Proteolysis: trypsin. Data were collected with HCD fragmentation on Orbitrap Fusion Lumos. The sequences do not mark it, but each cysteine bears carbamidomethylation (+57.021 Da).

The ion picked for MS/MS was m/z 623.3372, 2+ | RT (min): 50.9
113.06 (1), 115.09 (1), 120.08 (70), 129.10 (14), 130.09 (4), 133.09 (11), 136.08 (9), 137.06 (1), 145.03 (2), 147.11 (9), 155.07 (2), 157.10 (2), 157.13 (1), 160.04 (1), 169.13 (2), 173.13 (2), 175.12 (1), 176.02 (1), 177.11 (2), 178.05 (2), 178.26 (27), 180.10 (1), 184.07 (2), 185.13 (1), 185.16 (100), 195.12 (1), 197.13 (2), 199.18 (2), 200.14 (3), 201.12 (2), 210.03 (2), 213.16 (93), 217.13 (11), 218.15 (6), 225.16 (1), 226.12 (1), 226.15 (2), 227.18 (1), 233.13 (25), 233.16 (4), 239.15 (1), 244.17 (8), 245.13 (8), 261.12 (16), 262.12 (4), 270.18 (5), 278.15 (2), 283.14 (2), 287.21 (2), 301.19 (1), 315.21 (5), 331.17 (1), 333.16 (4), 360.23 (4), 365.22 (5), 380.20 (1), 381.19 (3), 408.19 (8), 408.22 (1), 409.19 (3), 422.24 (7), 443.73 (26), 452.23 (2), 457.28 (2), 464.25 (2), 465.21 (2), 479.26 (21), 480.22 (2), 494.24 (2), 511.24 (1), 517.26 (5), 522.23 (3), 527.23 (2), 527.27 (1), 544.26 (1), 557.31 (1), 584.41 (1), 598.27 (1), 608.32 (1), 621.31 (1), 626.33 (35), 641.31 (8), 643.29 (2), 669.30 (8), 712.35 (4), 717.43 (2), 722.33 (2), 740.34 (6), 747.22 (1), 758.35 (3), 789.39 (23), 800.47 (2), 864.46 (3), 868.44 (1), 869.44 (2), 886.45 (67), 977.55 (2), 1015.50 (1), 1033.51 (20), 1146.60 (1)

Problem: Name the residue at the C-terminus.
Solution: K, lysine.

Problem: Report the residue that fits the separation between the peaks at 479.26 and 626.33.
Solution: A residue mass of 147.07, that of phenylalanine (F), matches the observed gap of 147.07.

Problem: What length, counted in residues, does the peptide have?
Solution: It has 11 residues.

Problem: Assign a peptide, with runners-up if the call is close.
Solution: VLFPYFGGFAK, confident

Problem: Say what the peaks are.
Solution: 120.08 F immonium | 129.10 y_1-18 | 130.09 y_1-17 | 136.08 Y immonium | 147.11 y_1 | 185.16 a_2 | 200.14 y_2-18 | 201.12 y_2-17 | 213.16 b_2 | 217.13 internal FP-28 | 218.15 y_2 | 233.13 internal PY-28 | 245.13 internal FP | 261.12 internal PY | 262.12 internal FGG | 333.16 internal GGFA | 360.23 b_3 | 365.22 y_3 | 408.19 internal FPY | 409.19 internal FGGF | 422.24 y_4 | 443.73 y_8^2 | 457.28 b_4 | 465.21 internal PYFG | 479.26 y_5 | 517.26 y_9^2 | 522.23 internal PYFGG | 626.33 y_6 | 669.30 internal PYFGGF | 789.39 y_7 | 886.45 y_8 | 1033.51 y_9 | 1146.60 y_10